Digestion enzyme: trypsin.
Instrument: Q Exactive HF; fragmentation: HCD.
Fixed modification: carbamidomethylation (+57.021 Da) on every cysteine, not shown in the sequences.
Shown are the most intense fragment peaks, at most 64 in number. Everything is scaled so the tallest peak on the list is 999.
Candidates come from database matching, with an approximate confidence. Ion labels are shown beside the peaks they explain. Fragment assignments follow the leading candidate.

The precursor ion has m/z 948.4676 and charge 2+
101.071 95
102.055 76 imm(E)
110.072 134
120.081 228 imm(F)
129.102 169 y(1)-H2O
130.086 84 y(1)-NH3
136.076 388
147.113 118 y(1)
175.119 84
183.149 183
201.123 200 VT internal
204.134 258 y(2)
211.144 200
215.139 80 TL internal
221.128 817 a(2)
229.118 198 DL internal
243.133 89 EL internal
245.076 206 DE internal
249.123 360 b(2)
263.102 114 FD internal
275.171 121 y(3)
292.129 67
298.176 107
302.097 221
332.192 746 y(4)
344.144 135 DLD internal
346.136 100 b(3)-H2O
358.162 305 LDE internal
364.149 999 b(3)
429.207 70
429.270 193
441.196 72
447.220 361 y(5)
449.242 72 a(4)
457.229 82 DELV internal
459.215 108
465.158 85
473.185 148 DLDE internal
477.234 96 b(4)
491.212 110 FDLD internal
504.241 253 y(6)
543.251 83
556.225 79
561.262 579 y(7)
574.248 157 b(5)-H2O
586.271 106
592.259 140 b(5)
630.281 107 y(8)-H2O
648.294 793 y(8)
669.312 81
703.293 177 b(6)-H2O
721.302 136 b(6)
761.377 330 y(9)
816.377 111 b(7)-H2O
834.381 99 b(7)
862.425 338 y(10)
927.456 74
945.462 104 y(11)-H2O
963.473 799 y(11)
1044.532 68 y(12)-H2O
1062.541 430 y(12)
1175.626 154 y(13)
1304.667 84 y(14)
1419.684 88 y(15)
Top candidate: TFDLDELVTTLSGGN[Deamidated]GAGK
Confidence: confident, 98%
Mods: deamidation on N15; Elemental formula: C81H130N20O32; Explained intensity: 82%; Bond coverage: 17 of 18; Observed mass: 1894.921 Da; Residues the ladder does not order: T1-F2